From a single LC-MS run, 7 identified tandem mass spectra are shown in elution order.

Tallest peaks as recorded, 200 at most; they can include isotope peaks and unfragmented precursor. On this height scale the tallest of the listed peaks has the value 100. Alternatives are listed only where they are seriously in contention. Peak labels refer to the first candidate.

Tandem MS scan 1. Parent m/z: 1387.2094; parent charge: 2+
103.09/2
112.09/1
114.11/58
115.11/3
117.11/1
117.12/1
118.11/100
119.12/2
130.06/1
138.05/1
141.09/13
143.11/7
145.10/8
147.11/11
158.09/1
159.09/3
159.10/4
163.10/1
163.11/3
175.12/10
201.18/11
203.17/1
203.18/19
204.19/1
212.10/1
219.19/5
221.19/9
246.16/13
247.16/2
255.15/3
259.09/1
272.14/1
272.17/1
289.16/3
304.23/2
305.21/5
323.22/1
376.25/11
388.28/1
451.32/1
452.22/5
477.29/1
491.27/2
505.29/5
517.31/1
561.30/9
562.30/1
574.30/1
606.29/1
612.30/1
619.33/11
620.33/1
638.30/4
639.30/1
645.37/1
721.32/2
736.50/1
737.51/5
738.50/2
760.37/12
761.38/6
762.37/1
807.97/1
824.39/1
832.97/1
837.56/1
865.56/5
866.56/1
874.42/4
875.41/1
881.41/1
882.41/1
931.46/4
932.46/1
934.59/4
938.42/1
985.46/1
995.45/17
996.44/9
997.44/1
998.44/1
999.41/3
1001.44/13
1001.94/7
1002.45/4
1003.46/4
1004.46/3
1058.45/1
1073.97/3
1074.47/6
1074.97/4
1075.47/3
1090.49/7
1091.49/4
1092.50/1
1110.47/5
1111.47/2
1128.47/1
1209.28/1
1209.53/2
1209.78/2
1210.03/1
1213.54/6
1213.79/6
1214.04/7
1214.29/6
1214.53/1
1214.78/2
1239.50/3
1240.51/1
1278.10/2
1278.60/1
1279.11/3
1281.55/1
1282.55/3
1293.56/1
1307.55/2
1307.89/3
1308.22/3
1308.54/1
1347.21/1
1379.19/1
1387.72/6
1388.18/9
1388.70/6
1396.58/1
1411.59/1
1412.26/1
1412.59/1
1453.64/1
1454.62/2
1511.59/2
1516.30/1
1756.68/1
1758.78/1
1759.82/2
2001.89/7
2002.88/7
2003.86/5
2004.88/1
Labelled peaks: [(175.12, "y1"), (289.16, "y2"), (452.22, "y3"), (638.30, "y4"), (824.39, "y5"), (881.41, "y6"), (938.42, "y7"), (995.45, "y8"), (1110.47, "y9"), (1239.50, "y10"), (737.51, "b1"), (865.56, "b2"), (158.09, "y1-NH3"), (272.14, "y2-NH3"), (837.56, "a2"), (112.09, "immonium R-NH3"), (159.09, "immonium W"), (114.11, "reporter ion"), (115.11, "reporter ion"), (117.11, "reporter ion"), (117.12, "reporter ion"), (118.11, "reporter ion"), (119.12, "reporter ion"), (639.30, "y4 M+1"), (882.41, "y6 M+1"), (996.44, "y8 M+1"), (997.44, "y8 M+2"), (998.44, "y8 M+3"), (1111.47, "y9 M+1"), (1240.51, "y10 M+1")]
ID: [+304.2054]-K[+304.2054]QC[+45.9877]SK[+304.2054]EDGGGWWYNR with an M+1 precursor (prob. 90%)

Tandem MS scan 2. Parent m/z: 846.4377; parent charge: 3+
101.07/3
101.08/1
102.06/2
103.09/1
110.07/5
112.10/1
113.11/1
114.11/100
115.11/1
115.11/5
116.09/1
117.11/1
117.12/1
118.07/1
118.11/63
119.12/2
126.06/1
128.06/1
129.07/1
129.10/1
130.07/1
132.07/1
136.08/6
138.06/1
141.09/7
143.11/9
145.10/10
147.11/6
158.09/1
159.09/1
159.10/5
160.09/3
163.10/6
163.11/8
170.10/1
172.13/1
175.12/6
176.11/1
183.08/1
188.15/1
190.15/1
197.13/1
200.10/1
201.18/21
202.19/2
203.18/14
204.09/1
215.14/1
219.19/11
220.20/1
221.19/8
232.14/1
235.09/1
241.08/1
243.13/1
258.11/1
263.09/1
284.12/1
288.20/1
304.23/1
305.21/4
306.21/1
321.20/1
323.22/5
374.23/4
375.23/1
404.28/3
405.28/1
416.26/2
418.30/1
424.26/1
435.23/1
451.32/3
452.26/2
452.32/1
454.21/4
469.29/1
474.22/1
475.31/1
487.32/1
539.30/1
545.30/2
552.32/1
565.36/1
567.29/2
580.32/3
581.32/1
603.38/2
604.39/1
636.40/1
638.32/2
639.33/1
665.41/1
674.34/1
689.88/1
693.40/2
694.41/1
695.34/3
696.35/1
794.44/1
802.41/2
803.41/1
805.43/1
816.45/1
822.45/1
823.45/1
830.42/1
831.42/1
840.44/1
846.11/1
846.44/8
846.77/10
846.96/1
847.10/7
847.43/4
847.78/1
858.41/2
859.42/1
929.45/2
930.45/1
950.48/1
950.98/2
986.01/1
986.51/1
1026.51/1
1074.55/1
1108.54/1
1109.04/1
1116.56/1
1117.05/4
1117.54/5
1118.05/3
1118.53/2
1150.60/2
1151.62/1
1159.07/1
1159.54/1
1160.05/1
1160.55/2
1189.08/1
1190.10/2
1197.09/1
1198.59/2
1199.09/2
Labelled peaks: [(175.12, "y1"), (288.20, "y2"), (416.26, "y3"), (545.30, "y4"), (674.34, "y5"), (802.41, "y6"), (689.88, "y9++"), (840.44, "y12++"), (950.48, "y14++"), (986.01, "y15++"), (454.21, "b1"), (567.29, "b2"), (638.32, "b3"), (695.34, "b4"), (858.41, "b5"), (929.45, "b6"), (1159.54, "b8"), (158.09, "y1-NH3"), (1116.56, "b15-H2O++"), (1117.05, "b15-NH3++"), (539.30, "a2"), (830.42, "a5"), (846.44, "precursor+++"), (101.07, "immonium Q"), (102.06, "immonium E"), (136.08, "immonium Y"), (305.21, "cleaved tag"), (113.11, "reporter ion"), (114.11, "reporter ion"), (115.11, "reporter ion"), (115.11, "reporter ion"), (117.11, "reporter ion"), (117.12, "reporter ion"), (118.11, "reporter ion"), (119.12, "reporter ion"), (306.21, "cleaved tag M+1"), (639.33, "b3 M+1"), (696.35, "b4 M+1"), (803.41, "y6 M+1"), (831.42, "a5 M+1"), (846.77, "precursor+++ M+1"), (847.10, "precursor+++ M+2"), (847.43, "precursor+++ M+3"), (859.42, "b5 M+1"), (930.45, "b6 M+1"), (950.98, "y14++ M+1"), (986.51, "y15++ M+1")]
ID: [+304.2054]-C[+45.9877]LAGYATESGK[+304.2054]QEEQIR (prob. 90%)

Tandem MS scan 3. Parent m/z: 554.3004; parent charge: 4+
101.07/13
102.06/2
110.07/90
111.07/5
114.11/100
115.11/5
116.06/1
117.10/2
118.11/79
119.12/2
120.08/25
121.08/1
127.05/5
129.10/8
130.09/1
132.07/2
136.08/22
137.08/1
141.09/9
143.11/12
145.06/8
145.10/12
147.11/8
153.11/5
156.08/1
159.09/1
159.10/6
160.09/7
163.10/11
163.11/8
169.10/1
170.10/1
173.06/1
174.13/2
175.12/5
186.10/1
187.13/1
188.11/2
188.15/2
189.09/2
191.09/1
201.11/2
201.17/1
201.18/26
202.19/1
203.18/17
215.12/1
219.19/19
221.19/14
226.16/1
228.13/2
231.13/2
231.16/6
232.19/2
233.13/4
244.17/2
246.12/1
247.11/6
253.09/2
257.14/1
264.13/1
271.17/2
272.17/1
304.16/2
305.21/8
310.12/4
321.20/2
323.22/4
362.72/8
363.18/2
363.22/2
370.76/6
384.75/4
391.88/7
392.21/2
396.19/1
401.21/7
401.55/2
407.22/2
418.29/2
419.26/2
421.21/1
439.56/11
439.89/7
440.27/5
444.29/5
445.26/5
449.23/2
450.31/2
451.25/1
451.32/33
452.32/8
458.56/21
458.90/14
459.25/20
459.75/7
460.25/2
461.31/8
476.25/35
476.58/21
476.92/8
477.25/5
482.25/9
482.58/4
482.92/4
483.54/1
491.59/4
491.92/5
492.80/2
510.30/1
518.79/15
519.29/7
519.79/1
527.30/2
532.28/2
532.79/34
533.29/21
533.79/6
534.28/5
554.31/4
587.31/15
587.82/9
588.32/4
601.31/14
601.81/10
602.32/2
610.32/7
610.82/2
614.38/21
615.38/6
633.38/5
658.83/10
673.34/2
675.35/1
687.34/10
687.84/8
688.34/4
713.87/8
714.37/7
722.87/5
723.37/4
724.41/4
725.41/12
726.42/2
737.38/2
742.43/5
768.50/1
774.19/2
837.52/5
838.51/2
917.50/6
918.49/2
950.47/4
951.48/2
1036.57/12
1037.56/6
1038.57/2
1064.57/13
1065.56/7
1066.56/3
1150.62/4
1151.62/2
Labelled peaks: [(451.32, "y1"), (614.38, "y2"), (742.43, "y3"), (1150.62, "y7"), (461.31, "b1"), (231.16, "b1++"), (768.50, "b4"), (384.75, "b4++"), (917.50, "b5"), (459.25, "b5++"), (1064.57, "b6"), (532.79, "b6++"), (601.31, "b7++"), (401.21, "b7+++"), (658.83, "b8++"), (439.56, "b8+++"), (687.34, "b9++"), (458.56, "b9+++"), (491.59, "b10+++"), (534.28, "b11+++"), (725.41, "y3-NH3"), (271.17, "b2-NH3++"), (1036.57, "a6"), (145.06, "internal N[+0.9840]G-CO"), (173.06, "internal N[+0.9840]G"), (228.13, "internal VQ"), (253.09, "internal HN[+0.9840]"), (310.12, "internal HN[+0.9840]G"), (101.07, "immonium Q"), (110.07, "immonium H"), (136.08, "immonium Y"), (305.21, "cleaved tag"), (114.11, "reporter ion"), (115.11, "reporter ion"), (117.10, "reporter ion"), (118.11, "reporter ion"), (119.12, "reporter ion"), (111.07, "immonium H M+1"), (137.08, "immonium Y M+1"), (401.55, "b7+++ M+1"), (439.89, "b8+++ M+1"), (452.32, "y1 M+1"), (458.90, "b9+++ M+1"), (459.75, "b5++ M+1"), (491.92, "b10+++ M+1"), (533.29, "b6++ M+1"), (533.79, "b6++ M+2"), (601.81, "b7++ M+1"), (602.32, "b7++ M+2"), (615.38, "y2 M+1"), (687.84, "b9++ M+1"), (688.34, "b9++ M+2"), (726.42, "y3-NH3 M+1"), (1037.56, "a6 M+1"), (1038.57, "a6 M+2"), (1065.56, "b6 M+1"), (1066.56, "b6 M+2"), (1151.62, "y7 M+1")]
ID: [+304.2054]-RPPLC[+45.9877]FHN[+0.9840]GVQYK[+304.2054] (prob. 90%)

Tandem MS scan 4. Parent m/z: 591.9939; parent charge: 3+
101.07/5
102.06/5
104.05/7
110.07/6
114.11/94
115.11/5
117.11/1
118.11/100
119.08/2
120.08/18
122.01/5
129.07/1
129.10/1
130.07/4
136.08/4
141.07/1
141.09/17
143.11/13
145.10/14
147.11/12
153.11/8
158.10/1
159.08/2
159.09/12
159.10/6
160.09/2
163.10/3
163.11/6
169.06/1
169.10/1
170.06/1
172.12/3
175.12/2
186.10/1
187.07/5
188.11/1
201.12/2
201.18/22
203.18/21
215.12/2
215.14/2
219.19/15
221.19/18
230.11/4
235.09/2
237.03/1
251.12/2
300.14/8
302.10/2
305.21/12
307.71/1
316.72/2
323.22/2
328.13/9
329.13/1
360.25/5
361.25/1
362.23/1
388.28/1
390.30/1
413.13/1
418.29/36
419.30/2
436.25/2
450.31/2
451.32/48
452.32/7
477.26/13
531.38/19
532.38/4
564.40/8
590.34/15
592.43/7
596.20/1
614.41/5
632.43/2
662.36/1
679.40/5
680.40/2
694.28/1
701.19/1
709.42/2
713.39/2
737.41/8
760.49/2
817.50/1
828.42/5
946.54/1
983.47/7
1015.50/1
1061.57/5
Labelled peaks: [(451.32, "y1"), (564.40, "y2"), (713.39, "y3"), (828.42, "y4"), (418.29, "b1"), (531.38, "b2"), (632.43, "b3"), (760.49, "b4"), (817.50, "b5"), (946.54, "b6"), (1061.57, "b7"), (614.41, "b3-H2O"), (390.30, "a1"), (101.07, "immonium Q"), (102.06, "immonium E"), (305.21, "cleaved tag"), (114.11, "reporter ion"), (115.11, "reporter ion"), (117.11, "reporter ion"), (118.11, "reporter ion"), (419.30, "b1 M+1"), (452.32, "y1 M+1"), (532.38, "b2 M+1")]
ID: [+304.2054]-LITQGEN[+0.9840]C[+45.9877]IK[+304.2054] (prob. 90%)

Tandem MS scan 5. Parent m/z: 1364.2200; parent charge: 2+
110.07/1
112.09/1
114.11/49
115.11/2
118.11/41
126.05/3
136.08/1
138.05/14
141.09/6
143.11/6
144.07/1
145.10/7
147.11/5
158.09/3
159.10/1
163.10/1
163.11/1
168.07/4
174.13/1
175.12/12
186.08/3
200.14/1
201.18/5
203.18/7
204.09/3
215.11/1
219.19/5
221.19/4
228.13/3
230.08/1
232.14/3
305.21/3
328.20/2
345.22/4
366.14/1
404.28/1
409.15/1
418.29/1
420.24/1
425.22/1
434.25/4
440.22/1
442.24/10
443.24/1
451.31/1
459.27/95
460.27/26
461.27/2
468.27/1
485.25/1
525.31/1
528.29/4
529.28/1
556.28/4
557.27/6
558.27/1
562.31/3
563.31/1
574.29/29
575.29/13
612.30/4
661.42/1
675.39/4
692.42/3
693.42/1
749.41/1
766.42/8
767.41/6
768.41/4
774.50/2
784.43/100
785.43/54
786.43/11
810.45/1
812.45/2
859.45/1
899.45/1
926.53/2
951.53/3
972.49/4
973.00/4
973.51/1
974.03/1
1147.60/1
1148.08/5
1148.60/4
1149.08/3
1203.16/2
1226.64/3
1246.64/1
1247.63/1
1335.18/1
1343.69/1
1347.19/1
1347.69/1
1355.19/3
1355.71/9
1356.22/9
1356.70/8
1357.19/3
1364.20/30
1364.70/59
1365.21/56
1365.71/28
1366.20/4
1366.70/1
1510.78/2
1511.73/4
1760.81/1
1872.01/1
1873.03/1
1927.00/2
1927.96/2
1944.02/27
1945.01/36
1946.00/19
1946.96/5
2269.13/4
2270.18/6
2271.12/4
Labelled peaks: [(175.12, "y1"), (232.14, "y2"), (345.22, "y3"), (459.27, "y4"), (574.29, "y5"), (784.43, "y7"), (899.45, "y8"), (1147.60, "y20++"), (434.25, "b1"), (562.31, "b3"), (675.39, "b4"), (812.45, "b5"), (1226.64, "b8"), (1944.02, "b14"), (158.09, "y1-NH3"), (215.11, "y2-NH3"), (328.20, "y3-NH3"), (442.24, "y4-NH3"), (557.27, "y5-NH3"), (767.41, "y7-NH3"), (951.53, "b6-NH3"), (1355.71, "precursor-NH3++"), (200.14, "internal NL-CO"), (228.13, "internal NL"), (230.08, "internal N(+0.98)N"), (110.07, "immonium H"), (112.09, "immonium R-NH3"), (136.08, "immonium Y"), (305.21, "cleaved tag"), (114.11, "reporter ion"), (115.11, "reporter ion"), (118.11, "reporter ion"), (443.24, "y4-NH3 M+1"), (460.27, "y4 M+1"), (558.27, "y5-NH3 M+1"), (563.31, "b3 M+1"), (575.29, "y5 M+1"), (768.41, "y7-NH3 M+1"), (785.43, "y7 M+1"), (786.43, "y7 M+2"), (1356.22, "precursor-NH3++ M+1"), (1945.01, "b14 M+1")]
ID: (+304.21)-EGAIHREELVYNLDPLN(+0.98)NLGR (prob. 99%)
Modified residues: an iTRAQ 8-plex tag on the N-terminus and deamidation on N17
Order taken from the database: G2-A3, R6-E8, L9-L13, P15-L16

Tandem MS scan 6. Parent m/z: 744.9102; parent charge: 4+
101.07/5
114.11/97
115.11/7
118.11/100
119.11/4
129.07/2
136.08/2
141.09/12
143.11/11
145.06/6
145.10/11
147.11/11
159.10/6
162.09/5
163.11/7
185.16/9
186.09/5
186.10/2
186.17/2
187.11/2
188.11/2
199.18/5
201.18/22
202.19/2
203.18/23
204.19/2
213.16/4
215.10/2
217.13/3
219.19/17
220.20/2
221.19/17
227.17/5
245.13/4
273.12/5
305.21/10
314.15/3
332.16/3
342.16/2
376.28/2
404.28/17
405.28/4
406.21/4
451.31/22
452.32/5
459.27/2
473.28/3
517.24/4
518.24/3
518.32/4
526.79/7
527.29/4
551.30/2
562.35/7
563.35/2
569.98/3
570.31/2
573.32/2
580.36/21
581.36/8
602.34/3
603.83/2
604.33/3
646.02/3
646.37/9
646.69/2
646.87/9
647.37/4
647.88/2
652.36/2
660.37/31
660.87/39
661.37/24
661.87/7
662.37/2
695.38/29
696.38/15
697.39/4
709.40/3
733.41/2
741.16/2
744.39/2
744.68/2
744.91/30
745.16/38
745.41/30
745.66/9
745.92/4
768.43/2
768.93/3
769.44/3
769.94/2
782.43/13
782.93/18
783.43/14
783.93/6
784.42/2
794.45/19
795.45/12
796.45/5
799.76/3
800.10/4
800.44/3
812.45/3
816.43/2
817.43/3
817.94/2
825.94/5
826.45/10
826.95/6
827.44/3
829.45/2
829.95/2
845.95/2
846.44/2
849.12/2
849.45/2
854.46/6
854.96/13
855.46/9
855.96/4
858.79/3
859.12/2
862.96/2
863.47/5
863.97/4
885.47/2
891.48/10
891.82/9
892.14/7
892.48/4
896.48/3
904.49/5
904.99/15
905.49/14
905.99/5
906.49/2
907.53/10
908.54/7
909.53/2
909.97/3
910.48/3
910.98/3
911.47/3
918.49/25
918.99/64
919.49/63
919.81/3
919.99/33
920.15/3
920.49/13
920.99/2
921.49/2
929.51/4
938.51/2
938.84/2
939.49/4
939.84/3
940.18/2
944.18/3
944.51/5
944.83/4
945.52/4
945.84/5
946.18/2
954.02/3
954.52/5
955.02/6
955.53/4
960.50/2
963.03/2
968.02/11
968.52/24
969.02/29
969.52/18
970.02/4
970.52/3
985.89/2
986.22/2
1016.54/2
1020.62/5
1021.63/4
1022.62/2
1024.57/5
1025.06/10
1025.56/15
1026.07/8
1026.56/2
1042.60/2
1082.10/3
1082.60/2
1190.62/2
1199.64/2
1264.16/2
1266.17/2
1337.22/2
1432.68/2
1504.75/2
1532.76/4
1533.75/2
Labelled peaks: [(451.31, "y1"), (580.36, "y2"), (816.43, "y4"), (929.51, "y5"), (1042.60, "y6"), (829.45, "y12++"), (963.03, "y15++"), (404.28, "b1"), (518.32, "b2"), (733.41, "b4"), (896.48, "b5"), (526.79, "b6++"), (603.83, "b8++"), (660.37, "b9++"), (782.43, "b11++"), (825.94, "b12++"), (854.46, "b13++"), (918.49, "b14++"), (968.02, "b15++"), (1024.57, "b16++"), (562.35, "y2-H2O"), (1025.56, "y6-NH3"), (954.02, "y15-H2O++"), (954.52, "y15-NH3++"), (602.34, "b3-NH3"), (817.43, "b12-NH3++"), (845.95, "b13-NH3++"), (909.97, "b14-NH3++"), (1190.62, "b19-NH3++"), (376.28, "a1"), (744.91, "precursor++++"), (273.12, "internal SGQ"), (314.15, "internal PFS-H2O"), (332.16, "internal PFS"), (517.24, "internal PFSGQ"), (101.07, "immonium Q"), (136.08, "immonium Y"), (305.21, "cleaved tag"), (114.11, "reporter ion"), (115.11, "reporter ion"), (118.11, "reporter ion"), (119.11, "reporter ion"), (405.28, "b1 M+1"), (452.32, "y1 M+1"), (527.29, "b6++ M+1"), (563.35, "y2-H2O M+1"), (581.36, "y2 M+1"), (604.33, "b8++ M+1"), (660.87, "b9++ M+1"), (661.37, "b9++ M+2"), (661.87, "b9++ M+3"), (745.16, "precursor++++ M+1"), (745.41, "precursor++++ M+2"), (745.66, "precursor++++ M+3"), (782.93, "b11++ M+1"), (783.43, "b11++ M+2"), (783.93, "b11++ M+3"), (826.45, "b12++ M+1"), (826.95, "b12++ M+2"), (827.44, "b12++ M+3"), (829.95, "y12++ M+1"), (910.48, "b14-NH3++ M+1"), (910.98, "b14-NH3++ M+2"), (955.02, "y15-NH3++ M+1"), (955.53, "y15-NH3++ M+2"), (1025.06, "b16++ M+1"), (1026.56, "y6-NH3 M+1")]
ID: (+304.21)-VNTNYRPGLPFSGQVLLVDEK(+304.21) with a sodium ion in place of a proton (+21.982 Da); the site is not settled (prob. 90%)

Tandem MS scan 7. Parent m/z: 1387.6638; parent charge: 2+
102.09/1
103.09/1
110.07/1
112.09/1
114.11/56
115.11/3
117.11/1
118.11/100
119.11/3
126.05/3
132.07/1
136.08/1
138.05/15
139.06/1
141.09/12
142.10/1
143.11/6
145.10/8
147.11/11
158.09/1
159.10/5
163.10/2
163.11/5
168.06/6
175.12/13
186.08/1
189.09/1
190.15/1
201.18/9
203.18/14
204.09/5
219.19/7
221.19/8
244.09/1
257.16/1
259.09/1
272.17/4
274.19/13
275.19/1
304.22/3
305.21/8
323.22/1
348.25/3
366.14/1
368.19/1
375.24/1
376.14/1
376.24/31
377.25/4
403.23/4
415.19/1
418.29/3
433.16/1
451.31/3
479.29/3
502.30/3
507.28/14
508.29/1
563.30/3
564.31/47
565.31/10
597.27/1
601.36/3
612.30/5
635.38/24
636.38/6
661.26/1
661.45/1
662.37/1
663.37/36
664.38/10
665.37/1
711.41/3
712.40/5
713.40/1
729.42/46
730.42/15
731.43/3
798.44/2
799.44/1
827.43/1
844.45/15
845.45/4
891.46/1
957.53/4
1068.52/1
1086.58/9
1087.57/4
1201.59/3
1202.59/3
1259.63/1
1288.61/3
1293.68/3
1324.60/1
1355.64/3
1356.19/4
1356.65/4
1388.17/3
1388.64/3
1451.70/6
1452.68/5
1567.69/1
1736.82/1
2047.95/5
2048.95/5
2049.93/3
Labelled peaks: [(175.12, "y1"), (274.19, "y2"), (403.23, "y3"), (502.30, "y4"), (601.36, "y5"), (729.42, "y6"), (844.45, "y7"), (957.53, "y8"), (1086.58, "y9"), (1201.59, "y10"), (1288.61, "y11"), (1451.70, "y12"), (1736.82, "y15"), (376.24, "b1"), (507.28, "b2"), (564.31, "b3"), (663.37, "b4"), (891.46, "b6"), (158.09, "y1-NH3"), (257.16, "y2-NH3"), (711.41, "y6-H2O"), (712.40, "y6-NH3"), (827.43, "y7-NH3"), (2047.95, "y18-CH4SO"), (1259.63, "b10-CH4SO"), (348.25, "a1"), (479.29, "a2"), (635.38, "a4"), (376.14, "internal PMM(+15.99)"), (661.26, "internal PMM(+15.99)GLD"), (112.09, "immonium R-NH3"), (136.08, "immonium Y"), (305.21, "cleaved tag"), (114.11, "reporter ion"), (115.11, "reporter ion"), (117.11, "reporter ion"), (118.11, "reporter ion"), (119.11, "reporter ion"), (275.19, "y2 M+1"), (377.25, "b1 M+1"), (508.29, "b2 M+1"), (565.31, "b3 M+1"), (636.38, "a4 M+1"), (664.38, "b4 M+1"), (713.40, "y6-NH3 M+1"), (730.42, "y6 M+1"), (731.43, "y6 M+2"), (845.45, "y7 M+1"), (1202.59, "y10 M+1"), (2048.95, "y18-CH4SO M+1"), (2049.93, "y18-CH4SO M+2")]
ID: (+304.21)-AMGVPMM(+15.99)GLDYSDEIN(+0.98)QVVEVR (prob. 90%); (+304.21)-AMGVPM(+15.99)MGLDYSDEIN(+0.98)QVVEVR (prob. 5%)
Modified residues: an iTRAQ 8-plex tag on the N-terminus, oxidation on M7 and deamidation on N16
Order taken from the database: P5-M6, G8-D10

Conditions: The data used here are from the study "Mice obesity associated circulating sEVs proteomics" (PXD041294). enzyme=trypsin. Spectra from Q Exactive.